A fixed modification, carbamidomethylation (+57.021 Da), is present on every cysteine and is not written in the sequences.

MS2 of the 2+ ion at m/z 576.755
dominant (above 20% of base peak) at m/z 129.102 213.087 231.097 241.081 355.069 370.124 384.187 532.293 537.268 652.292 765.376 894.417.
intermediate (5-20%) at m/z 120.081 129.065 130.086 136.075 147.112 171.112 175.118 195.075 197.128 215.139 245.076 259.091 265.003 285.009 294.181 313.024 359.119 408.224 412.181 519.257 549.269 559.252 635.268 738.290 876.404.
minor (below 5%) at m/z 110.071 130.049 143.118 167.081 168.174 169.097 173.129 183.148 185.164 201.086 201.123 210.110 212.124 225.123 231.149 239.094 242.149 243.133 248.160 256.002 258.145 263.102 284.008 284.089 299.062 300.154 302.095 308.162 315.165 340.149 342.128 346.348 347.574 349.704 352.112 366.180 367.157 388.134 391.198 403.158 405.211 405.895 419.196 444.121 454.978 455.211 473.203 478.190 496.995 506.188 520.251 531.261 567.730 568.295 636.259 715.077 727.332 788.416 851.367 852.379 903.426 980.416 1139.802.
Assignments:
| m/z | ion |
|---|---|
| 120.081 | imm F |
| 129.102 | y1-H2O |
| 130.086 | y1-NH3 |
| 147.112 | y1 |
| 215.139 | int(EI-CO) |
| 225.123 | int(EI-H2O) |
| 231.097 | a2 |
| 241.081 | b2-H2O |
| 243.133 | int(EI) |
| 245.076 | int(DE) |
| 259.091 | b2 |
| 294.181 | y2 |
| 359.119 | int(DEN) |
| 370.124 | b3-H2O |
| 388.134 | b3 |
| 391.198 | y3-NH3 |
| 408.224 | y3 |
| 506.188 | int(DENF) |
| 519.257 | y4-H2O |
| 537.268 | y4 |
| 635.268 | y5-NH3 |
| 652.292 | y5 |
| 765.376 | y6 |
| 876.404 | y7-H2O |
| 894.417 | y7 |
Best candidate: EEEIDENFK 99%
Explained intensity: 54%
Backbone bonds with an ion: 7 of 8
Species: Homo sapiens
Stretches of unproven order: none

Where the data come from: Species sampled: Homo sapiens. For these spectra the fragmentation method was HCD.